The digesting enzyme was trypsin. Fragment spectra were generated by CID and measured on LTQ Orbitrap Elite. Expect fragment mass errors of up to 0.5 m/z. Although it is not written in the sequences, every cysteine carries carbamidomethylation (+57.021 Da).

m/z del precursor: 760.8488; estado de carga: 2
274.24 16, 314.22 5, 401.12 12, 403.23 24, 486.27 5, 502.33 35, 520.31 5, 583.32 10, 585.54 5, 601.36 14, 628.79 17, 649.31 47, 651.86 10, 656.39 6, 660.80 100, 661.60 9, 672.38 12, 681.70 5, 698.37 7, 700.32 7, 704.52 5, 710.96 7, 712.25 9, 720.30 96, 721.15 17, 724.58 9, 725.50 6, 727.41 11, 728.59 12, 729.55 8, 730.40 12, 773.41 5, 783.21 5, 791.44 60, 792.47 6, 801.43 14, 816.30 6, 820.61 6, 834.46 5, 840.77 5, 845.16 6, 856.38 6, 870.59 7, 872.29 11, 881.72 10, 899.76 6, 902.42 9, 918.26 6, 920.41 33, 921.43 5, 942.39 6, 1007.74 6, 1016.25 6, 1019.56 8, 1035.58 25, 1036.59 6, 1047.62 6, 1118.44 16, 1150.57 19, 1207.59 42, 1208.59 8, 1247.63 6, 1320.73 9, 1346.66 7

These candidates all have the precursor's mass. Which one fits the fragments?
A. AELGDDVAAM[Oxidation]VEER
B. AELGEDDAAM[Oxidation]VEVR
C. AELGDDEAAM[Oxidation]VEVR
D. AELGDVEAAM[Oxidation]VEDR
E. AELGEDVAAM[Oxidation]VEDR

C fits best.

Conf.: 0.99
Fragment matches: y2 274.24; y3 403.23; y4 502.33; y5 649.31; y6 720.30; y7 791.44; y8 920.41; y9 1035.58; y10 1150.57; y11 1207.59; y12 1320.73; y12^2 660.80; b3 314.22; b5 486.27; b6 601.36; b7 730.40; b8 801.43; b9 872.29; b10 1019.56; b11 1118.44; b12 1247.63; b13 1346.66; y8-H2O 902.42; y12-H2O^2 651.86; b6-H2O 583.32; b7-H2O 712.25; b8-H2O 783.21; y6 M+1 721.15; y7 M+1 792.47; y8 M+1 921.43; y9 M+1 1036.59; y11 M+1 1208.59